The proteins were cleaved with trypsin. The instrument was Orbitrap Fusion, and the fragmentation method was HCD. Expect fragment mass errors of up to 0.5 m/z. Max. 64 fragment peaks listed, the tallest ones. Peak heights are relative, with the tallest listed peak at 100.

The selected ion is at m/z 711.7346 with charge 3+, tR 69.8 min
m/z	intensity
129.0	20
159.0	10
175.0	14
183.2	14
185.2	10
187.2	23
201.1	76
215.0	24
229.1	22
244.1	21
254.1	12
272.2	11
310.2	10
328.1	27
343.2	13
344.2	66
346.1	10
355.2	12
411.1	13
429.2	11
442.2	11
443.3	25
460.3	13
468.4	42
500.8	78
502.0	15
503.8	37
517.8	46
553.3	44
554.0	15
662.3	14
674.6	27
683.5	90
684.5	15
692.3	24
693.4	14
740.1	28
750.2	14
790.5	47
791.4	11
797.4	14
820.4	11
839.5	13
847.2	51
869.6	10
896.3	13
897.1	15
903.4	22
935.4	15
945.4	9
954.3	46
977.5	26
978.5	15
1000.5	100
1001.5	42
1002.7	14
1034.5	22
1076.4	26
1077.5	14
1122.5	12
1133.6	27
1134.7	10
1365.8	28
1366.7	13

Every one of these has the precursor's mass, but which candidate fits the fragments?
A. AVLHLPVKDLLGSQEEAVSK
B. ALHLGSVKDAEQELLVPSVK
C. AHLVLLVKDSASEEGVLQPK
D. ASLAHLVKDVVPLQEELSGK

ASLAHLVKDVVPLQEELSGK, listed as D. b and y ions matched in the spectrum: 2 for A, 2 for B, 3 for C and 17 for D.

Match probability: 98%
Peak assignments: 129.0 y1-H2O | 159.0 b2 | 244.1 a3 | 254.1 b3-H2O | 272.2 b3 | 343.2 b4 | 411.1 b12^3+ or b8^2+ | 468.4 b9^2+ | 500.8 y9^2+ | 517.8 b10^2+ | 662.3 y6 | 692.3 b7 | 693.4 b7 M+1 | 790.5 y7 | 791.4 y7 M+1 | 820.4 b8 | 896.3 y16^2+ | 903.4 y8 | 935.4 b9 | 1000.5 y9 | 1001.5 y9 M+1 | 1034.5 b10 | 1133.6 b11 | 1134.7 b11 M+1